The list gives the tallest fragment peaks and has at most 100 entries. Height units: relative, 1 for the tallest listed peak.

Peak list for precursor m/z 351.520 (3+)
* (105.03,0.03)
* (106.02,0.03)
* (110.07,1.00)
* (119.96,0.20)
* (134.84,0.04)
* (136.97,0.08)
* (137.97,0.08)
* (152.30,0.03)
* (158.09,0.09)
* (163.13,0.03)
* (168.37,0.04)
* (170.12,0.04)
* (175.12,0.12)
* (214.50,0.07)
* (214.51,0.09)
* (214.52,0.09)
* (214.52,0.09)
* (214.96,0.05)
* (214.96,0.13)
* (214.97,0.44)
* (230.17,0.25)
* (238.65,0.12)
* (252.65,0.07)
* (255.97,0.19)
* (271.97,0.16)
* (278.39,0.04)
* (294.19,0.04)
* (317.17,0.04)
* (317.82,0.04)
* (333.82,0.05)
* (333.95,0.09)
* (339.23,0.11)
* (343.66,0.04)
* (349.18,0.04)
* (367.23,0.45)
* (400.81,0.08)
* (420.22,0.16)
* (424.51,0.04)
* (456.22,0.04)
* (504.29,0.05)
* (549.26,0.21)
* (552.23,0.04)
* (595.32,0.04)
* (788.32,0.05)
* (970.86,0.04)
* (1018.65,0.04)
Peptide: (tmt)-HHEASSR
Posterior probability: 0.95
Other possibilities: none
Formula: C40[13C]4H70N15[15N]O14; Intensity explained: 50%; Bond coverage: 5 of 6; Taxon: Homo sapiens; Residues the ladder does not order: none
Fragment ions:
110.07 → imm H
158.09 → y1-NH3
175.12 → y1
230.17 → tag ion
252.65 → b2^2
317.17 → b3^2
339.23 → a1
343.66 → y6^2
349.18 → y3
367.23 → b1
420.22 → y4
504.29 → b2
549.26 → y5

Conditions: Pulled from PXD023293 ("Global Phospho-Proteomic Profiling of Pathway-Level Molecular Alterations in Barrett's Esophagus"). Sample species: Homo sapiens. Recorded for this sample: material: esophageal biopsy; multiplexed: Barrett's esophagus, paired adjacent normal and non-Barrett's control biopsies. Digestion enzyme: trypsin. Instrument = Q Exactive HF-X. Fragment m/z values are singly charged equivalents where a charge could be assigned, and as recorded otherwise.